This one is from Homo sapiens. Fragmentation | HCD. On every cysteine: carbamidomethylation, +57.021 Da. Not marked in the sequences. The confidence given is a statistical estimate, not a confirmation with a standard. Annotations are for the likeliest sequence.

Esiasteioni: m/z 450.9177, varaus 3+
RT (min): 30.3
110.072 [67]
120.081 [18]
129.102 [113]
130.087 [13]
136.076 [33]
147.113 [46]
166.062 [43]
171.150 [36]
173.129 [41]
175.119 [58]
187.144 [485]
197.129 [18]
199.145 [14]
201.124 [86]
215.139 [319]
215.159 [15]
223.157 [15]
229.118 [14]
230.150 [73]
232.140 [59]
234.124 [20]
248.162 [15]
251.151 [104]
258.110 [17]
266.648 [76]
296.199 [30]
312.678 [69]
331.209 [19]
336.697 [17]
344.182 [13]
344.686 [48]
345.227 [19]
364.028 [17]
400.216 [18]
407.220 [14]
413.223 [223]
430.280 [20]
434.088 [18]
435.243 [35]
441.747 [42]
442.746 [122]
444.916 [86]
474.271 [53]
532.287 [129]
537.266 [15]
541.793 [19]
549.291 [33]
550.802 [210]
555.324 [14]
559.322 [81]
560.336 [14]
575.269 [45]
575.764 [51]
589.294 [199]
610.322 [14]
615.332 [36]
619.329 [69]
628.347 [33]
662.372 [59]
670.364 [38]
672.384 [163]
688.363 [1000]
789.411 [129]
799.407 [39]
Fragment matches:
m/z 147.113: y1 +K
m/z 248.162: y2 +T
m/z 549.291: y5 +DSV
m/z 662.372: y6 +L
m/z 400.216: y7^2 +H
m/z 550.802: y10^2 +SLT
m/z 619.329: y11^2 +H
m/z 413.223: y11^3
m/z 251.151: b2 +IH
m/z 129.102: y1-18
m/z 130.087: y1-17
m/z 230.150: y2-18
m/z 541.793: y10-18^2
m/z 610.322: y11-18^2
m/z 223.157: a2
m/z 444.916: precursor-18^3
m/z 110.072: imm H
Top hit: IHSLTHLDSVTK (prob. 0.90)
Modifications: none
Precursor mass error: +0.7 ppm
Explained intensity: 23%
Bond coverage: 7 of 11
Precursor neutral mass: 1349.731 Da
Order taken from the database: S3-T5, D8-V10